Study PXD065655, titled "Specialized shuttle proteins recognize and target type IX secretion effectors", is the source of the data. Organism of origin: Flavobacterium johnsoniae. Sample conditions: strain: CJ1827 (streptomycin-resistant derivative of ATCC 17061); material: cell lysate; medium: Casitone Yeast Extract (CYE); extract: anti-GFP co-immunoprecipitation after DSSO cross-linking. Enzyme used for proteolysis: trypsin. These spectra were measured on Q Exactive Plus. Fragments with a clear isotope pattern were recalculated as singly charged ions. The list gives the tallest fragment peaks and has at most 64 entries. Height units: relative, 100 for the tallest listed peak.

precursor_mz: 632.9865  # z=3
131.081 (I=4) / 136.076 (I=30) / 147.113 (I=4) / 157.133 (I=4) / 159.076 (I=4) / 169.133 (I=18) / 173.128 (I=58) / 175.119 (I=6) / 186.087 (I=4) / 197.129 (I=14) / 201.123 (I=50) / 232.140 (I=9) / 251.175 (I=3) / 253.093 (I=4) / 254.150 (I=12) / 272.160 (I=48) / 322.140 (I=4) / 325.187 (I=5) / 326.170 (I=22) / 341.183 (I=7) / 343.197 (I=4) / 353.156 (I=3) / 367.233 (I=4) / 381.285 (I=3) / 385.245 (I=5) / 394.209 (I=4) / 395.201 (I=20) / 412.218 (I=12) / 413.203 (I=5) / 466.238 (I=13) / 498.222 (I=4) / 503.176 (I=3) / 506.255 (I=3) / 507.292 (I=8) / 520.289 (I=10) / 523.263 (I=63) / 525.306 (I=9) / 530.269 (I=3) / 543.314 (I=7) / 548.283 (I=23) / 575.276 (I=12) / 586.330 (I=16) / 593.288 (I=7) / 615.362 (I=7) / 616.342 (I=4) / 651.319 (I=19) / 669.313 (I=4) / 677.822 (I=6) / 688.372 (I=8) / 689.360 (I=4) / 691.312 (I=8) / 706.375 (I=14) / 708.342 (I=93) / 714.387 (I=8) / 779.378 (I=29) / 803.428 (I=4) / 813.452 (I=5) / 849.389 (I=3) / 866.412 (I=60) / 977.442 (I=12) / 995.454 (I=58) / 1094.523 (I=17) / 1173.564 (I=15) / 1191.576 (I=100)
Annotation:
  175.119 y1 +R
  232.140 y2 +G
  395.201 y3 +Y
  466.238 y4 +A
  523.263 y5 +G
  651.319 y6 +Q
  708.342 y7 +G
  779.378 y8 +A
  866.412 y9 +S
  995.454 y10 +E
  1094.523 y11 +V
  1191.576 y12 +P
  677.822 y13²⁺ +Y
  201.123 b2 +SL
  272.160 b3 +A
  385.245 b4 +L
  543.314 b6 +SA
  706.375 b7 +Y
  803.428 b8 +P
  691.312 y7-NH3
  849.389 y9-NH3
  977.442 y10-H2O
  1173.564 y12-H2O
  669.313 y13-NH3²⁺
  254.150 b3-H2O
  367.233 b4-H2O
  525.306 b6-H2O
  688.372 b7-H2O
  173.128 a2
  131.081 int(SA-CO)
  159.076 int(SA)
  169.133 int(PV-CO)
  186.087 int(GQ)
  197.129 int(PV)
  322.140 int(SAY)
  326.170 int(PVE)
  343.197 int(ALSA)
  413.203 int(PVES)
  136.076 imm Y
Suggested sequence: SLALSAYPVESAGQGAYGR, 98%
Intensity explained: 84%
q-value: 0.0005
Source protein: Aminopeptidase N-like protein peptidase family M1 (Fjoh_3437, A5FEB2)
Species: Flavobacterium johnsoniae
Neutral mass: 1895.938 Da
Residues whose order the peaks leave open: S1-L2, S5-A6